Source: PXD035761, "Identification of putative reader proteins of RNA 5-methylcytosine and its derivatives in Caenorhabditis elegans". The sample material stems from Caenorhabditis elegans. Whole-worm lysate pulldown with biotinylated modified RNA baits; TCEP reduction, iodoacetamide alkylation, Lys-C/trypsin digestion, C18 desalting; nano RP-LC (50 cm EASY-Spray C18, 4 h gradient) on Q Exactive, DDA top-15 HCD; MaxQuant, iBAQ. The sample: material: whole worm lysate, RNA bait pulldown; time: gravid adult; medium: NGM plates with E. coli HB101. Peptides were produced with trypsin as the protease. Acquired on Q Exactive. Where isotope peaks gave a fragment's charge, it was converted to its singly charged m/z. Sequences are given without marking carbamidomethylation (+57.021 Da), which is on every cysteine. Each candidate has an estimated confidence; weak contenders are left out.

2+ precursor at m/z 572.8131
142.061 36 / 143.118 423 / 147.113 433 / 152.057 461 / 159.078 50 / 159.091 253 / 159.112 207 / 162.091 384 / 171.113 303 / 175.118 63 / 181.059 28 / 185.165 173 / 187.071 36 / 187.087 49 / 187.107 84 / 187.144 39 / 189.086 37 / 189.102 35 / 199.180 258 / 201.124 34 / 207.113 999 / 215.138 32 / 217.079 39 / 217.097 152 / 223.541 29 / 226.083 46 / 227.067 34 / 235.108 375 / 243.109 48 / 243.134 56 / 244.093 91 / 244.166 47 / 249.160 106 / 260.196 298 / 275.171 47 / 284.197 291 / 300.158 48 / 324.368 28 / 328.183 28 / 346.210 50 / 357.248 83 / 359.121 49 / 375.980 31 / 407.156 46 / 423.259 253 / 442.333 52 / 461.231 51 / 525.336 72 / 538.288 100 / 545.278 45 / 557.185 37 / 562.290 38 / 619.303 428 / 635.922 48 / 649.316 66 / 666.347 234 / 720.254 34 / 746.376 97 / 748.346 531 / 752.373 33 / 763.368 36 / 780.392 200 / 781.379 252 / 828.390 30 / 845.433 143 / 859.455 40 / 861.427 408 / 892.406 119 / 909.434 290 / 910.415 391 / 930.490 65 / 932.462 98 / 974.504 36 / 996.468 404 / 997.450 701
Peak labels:
y1	147.113
y2	275.171
y3	346.210
y4	461.231
y5	562.290
y6	619.303
y7	748.346
y8	861.427
y9	974.504
b2	171.113
b3	284.197
a2	143.118
Call: GILLEGTDAQK (0.99)
Molecular formula: C49H85N13O18
Calculated monoisotopic mass: 1143.6136 Da
Precursor mass error: -1.7 ppm
Protein: Very long-chain specific acyl-CoA dehydrogenase, mitochondrial (acdh-12, Q19057)
Protein's organism: Caenorhabditis elegans
Measured neutral mass: 1143.612 Da
Order not fixed by the main ion series: G1-I2